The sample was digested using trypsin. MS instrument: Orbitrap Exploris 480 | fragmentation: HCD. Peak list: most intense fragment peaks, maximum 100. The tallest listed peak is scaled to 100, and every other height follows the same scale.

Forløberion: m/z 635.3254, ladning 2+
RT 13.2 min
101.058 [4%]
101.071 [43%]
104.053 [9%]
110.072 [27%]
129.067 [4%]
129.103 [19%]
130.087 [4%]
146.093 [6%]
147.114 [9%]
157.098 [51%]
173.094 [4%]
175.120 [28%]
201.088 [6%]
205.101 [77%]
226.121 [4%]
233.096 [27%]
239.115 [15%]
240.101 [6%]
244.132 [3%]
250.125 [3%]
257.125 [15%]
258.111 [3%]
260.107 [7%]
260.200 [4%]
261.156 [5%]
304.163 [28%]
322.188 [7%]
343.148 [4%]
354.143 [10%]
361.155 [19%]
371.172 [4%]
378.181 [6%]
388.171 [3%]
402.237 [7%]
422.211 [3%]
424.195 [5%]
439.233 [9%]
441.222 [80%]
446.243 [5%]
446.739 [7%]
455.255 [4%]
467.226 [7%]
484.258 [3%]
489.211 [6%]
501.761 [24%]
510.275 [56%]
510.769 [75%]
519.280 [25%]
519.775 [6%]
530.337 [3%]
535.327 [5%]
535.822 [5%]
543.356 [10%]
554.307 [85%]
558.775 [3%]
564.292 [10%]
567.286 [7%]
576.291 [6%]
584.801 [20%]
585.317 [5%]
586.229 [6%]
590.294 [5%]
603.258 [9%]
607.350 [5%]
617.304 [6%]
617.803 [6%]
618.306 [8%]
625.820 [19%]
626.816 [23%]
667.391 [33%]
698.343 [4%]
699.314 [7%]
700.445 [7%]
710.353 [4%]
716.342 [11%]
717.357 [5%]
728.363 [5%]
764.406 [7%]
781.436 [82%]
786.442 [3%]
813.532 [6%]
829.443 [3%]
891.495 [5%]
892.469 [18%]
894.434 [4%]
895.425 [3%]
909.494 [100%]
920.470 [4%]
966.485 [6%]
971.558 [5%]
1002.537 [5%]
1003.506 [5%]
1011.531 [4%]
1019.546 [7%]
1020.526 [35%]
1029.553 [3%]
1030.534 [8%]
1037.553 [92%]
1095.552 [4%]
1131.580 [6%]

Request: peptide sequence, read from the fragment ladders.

The precursor ion at m/z 635.3254 carries charge 2+, so its neutral mass is 1268.636 Da.

y ions read from the C-terminal end; the starting point is water plus a proton (19.018):
y1 175.120: +156.102 = R
y2 304.163: +129.043 = E
y3 441.222: +137.059 = H
y4 554.307: +113.085 = L/I
y5 667.391: +113.084 = L/I
y6 781.436: +114.045 = N
y7 909.494: +128.058 = Q
y8 1037.553: +128.059 = Q
From the last y ion up to MH+: 232.09 = a gap, perhaps M + T

The b ladder begins at 1.007 (a proton) and is read from the N-terminus:
b2 233.096: +232.089 = a gap, perhaps M + T
b3 361.155: +128.059 = Q
b4 489.211: +128.056 = Q
b5 603.258: +114.047 = N
b6 716.342: +113.084 = L/I
b8 966.485: +250.143 = a gap, perhaps H + L/I
What remains between the final b ion and the whole peptide (MH+, less water)? 285.15 = a gap, perhaps E + R, or V + W

From these steps alone: <232.089>QQNLLHER. L stands for leucine or isoleucine, which have the same mass.

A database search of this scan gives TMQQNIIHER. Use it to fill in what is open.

TM weighs 232.088, for the gap of 232.089.
Calculated mass 1268.630 Da; observed 1268.636 Da.

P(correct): 99%
Peak labels: 101.071 -> immonium Q | 104.053 -> immonium M | 110.072 -> immonium H | 175.120 -> y1 | 205.101 -> a2 | 233.096 -> b2 | 257.125 -> int. QQ | 260.107 -> int. MQ | 304.163 -> y2 | 343.148 -> b3-18 | 361.155 -> b3 | 424.195 -> y3-17 | 441.222 -> y3 | 446.243 -> y7-18^2 | 446.739 -> y7-17^2 | 455.255 -> y7^2 | 489.211 -> b4 | 510.275 -> y8-18^2 | 510.769 -> y8-17^2 | 519.280 -> y8^2 | 554.307 -> y4 | 576.291 -> y9-17^2 | 584.801 -> y9^2 | 586.229 -> b5-17 | 603.258 -> b5 | 626.816 -> p-17^2 | 667.391 -> y5 | 699.314 -> b6-17 | 716.342 -> b6 | 764.406 -> y6-17 | 781.436 -> y6 | 892.469 -> y7-17 | 909.494 -> y7 | 966.485 -> b8 | 1019.546 -> y8-18 | 1020.526 -> y8-17 | 1037.553 -> y8